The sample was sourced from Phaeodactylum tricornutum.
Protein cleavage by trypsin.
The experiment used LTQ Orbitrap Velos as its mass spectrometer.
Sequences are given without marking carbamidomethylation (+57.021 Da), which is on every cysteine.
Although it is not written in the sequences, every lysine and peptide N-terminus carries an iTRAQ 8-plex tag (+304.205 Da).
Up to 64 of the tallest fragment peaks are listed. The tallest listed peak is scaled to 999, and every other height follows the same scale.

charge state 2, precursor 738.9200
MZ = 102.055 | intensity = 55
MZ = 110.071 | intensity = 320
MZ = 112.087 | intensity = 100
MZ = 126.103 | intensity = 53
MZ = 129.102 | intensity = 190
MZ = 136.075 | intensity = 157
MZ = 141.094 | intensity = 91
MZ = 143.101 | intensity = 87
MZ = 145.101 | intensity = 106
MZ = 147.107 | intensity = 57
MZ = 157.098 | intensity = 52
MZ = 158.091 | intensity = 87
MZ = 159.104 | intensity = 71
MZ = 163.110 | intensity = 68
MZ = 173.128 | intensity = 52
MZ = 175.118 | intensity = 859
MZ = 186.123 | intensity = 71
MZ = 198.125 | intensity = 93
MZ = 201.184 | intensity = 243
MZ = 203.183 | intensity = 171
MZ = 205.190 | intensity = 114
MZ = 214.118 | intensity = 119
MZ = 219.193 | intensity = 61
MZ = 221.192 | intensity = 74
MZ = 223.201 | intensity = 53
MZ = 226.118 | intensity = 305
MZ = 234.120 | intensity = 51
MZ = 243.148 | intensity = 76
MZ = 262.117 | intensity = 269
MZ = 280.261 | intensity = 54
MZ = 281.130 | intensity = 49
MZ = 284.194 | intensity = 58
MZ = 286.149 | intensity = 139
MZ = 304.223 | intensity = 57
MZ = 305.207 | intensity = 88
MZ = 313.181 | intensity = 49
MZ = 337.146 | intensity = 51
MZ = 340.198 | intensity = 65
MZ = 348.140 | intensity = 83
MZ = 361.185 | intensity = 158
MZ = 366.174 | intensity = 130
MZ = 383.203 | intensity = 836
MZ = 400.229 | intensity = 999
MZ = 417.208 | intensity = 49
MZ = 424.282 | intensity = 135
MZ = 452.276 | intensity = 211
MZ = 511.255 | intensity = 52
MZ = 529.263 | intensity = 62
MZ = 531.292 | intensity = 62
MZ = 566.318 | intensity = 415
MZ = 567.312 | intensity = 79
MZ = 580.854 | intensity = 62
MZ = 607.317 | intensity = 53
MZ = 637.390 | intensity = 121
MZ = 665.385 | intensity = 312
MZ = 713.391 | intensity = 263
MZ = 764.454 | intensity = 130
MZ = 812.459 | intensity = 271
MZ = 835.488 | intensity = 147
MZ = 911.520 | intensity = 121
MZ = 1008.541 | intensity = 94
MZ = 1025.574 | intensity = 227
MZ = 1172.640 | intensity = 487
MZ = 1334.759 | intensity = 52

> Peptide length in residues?
10 amino acid residues.

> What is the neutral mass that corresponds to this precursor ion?
Computed: 1475.825 Da. Method: (m/z − 1.00728) × 2.

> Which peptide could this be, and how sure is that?
FNVVALEPQR, probability 0.90

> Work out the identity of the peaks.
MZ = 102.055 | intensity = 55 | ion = immonium E
MZ = 110.071 | intensity = 320 | ion = ?
MZ = 112.087 | intensity = 100 | ion = immonium R-NH3
MZ = 126.103 | intensity = 53 | ion = ?
MZ = 129.102 | intensity = 190 | ion = ?
MZ = 136.075 | intensity = 157 | ion = ?
MZ = 141.094 | intensity = 91 | ion = ?
MZ = 143.101 | intensity = 87 | ion = ?
MZ = 145.101 | intensity = 106 | ion = ?
MZ = 147.107 | intensity = 57 | ion = ?
MZ = 157.098 | intensity = 52 | ion = ?
MZ = 158.091 | intensity = 87 | ion = y1-NH3
MZ = 159.104 | intensity = 71 | ion = ?
MZ = 163.110 | intensity = 68 | ion = ?
MZ = 173.128 | intensity = 52 | ion = ?
MZ = 175.118 | intensity = 859 | ion = y1
MZ = 186.123 | intensity = 71 | ion = internal-NV-CO
MZ = 198.125 | intensity = 93 | ion = ?
MZ = 201.184 | intensity = 243 | ion = ?
MZ = 203.183 | intensity = 171 | ion = ?
MZ = 205.190 | intensity = 114 | ion = ?
MZ = 214.118 | intensity = 119 | ion = internal-NV
MZ = 219.193 | intensity = 61 | ion = ?
MZ = 221.192 | intensity = 74 | ion = ?
MZ = 223.201 | intensity = 53 | ion = ?
MZ = 226.118 | intensity = 305 | ion = internal-PQ
MZ = 234.120 | intensity = 51 | ion = ?
MZ = 243.148 | intensity = 76 | ion = ?
MZ = 262.117 | intensity = 269 | ion = ?
MZ = 280.261 | intensity = 54 | ion = ?
MZ = 281.130 | intensity = 49 | ion = ?
MZ = 284.194 | intensity = 58 | ion = internal-VAL
MZ = 286.149 | intensity = 139 | ion = y2-NH3
MZ = 304.223 | intensity = 57 | ion = ?
MZ = 305.207 | intensity = 88 | ion = cleaved tag
MZ = 313.181 | intensity = 49 | ion = ?
MZ = 337.146 | intensity = 51 | ion = ?
MZ = 340.198 | intensity = 65 | ion = ?
MZ = 348.140 | intensity = 83 | ion = ?
MZ = 361.185 | intensity = 158 | ion = ?
MZ = 366.174 | intensity = 130 | ion = ?
MZ = 383.203 | intensity = 836 | ion = y3-NH3
MZ = 400.229 | intensity = 999 | ion = y3
MZ = 417.208 | intensity = 49 | ion = ?
MZ = 424.282 | intensity = 135 | ion = a1
MZ = 452.276 | intensity = 211 | ion = b1
MZ = 511.255 | intensity = 52 | ion = y4-H2O
MZ = 529.263 | intensity = 62 | ion = y4
MZ = 531.292 | intensity = 62 | ion = ?
MZ = 566.318 | intensity = 415 | ion = b2
MZ = 567.312 | intensity = 79 | ion = ?
MZ = 580.854 | intensity = 62 | ion = ?
MZ = 607.317 | intensity = 53 | ion = ?
MZ = 637.390 | intensity = 121 | ion = a3
MZ = 665.385 | intensity = 312 | ion = b3
MZ = 713.391 | intensity = 263 | ion = y6
MZ = 764.454 | intensity = 130 | ion = b4
MZ = 812.459 | intensity = 271 | ion = y7
MZ = 835.488 | intensity = 147 | ion = b5
MZ = 911.520 | intensity = 121 | ion = y8
MZ = 1008.541 | intensity = 94 | ion = y9-NH3
MZ = 1025.574 | intensity = 227 | ion = y9
MZ = 1172.640 | intensity = 487 | ion = ?
MZ = 1334.759 | intensity = 52 | ion = ?

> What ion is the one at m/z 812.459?
The peak at m/z 812.459 is assigned to y7, which represents the last 7 residues (VALEPQR), charge 1+.